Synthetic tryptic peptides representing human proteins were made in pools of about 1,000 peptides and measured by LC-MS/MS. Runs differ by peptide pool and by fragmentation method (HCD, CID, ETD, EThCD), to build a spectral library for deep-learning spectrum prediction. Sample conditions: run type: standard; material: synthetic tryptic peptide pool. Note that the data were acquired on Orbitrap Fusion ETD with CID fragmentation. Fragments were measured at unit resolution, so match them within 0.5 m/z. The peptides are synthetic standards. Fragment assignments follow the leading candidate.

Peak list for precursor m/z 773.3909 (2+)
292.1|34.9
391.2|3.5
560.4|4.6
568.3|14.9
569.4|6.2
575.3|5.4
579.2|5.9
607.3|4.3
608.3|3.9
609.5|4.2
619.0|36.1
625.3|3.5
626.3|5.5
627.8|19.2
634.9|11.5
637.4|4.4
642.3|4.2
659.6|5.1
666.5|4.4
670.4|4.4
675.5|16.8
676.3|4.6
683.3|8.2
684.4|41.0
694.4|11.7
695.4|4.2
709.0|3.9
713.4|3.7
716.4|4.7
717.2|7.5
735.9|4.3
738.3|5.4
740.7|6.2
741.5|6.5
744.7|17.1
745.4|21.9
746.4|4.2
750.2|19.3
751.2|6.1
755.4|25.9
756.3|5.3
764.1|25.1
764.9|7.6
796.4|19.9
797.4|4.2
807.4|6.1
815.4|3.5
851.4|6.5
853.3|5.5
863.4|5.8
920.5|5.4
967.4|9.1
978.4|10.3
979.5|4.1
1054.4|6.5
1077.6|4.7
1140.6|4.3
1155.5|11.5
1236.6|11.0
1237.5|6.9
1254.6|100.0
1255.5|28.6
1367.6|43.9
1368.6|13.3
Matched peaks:
y_2	292.1
y_3	391.2
b_5	568.3
b_5 isotope	569.4
y_5	579.2
b_12++	627.8
b_6	683.3
b_13++	684.4
y_7	750.2
y_7 isotope	751.2
parent-H2O++	764.1
b_7	796.4
b_7 isotope	797.4
b_8	853.3
y_8	863.4
b_9	967.4
y_9	978.4
y_9 isotope	979.5
b_10	1054.4
y_10	1077.6
b_11	1155.5
b_12-H2O	1236.6
b_12	1254.6
b_12 isotope	1255.5
b_13	1367.6
b_13 isotope	1368.6
Suggested sequence: HLAFVDLGNSTVIC[Carbamidomethyl]
Confidence: secure, 99%
Chemical formula: C68H108N18O21S
Precursor error: +1.0 ppm
Share of listed intensity explained: 61%
Bonds covered: 10 of 13
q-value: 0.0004
Neutral mass: 1544.767 Da
Residues the ladder does not order: H1-F4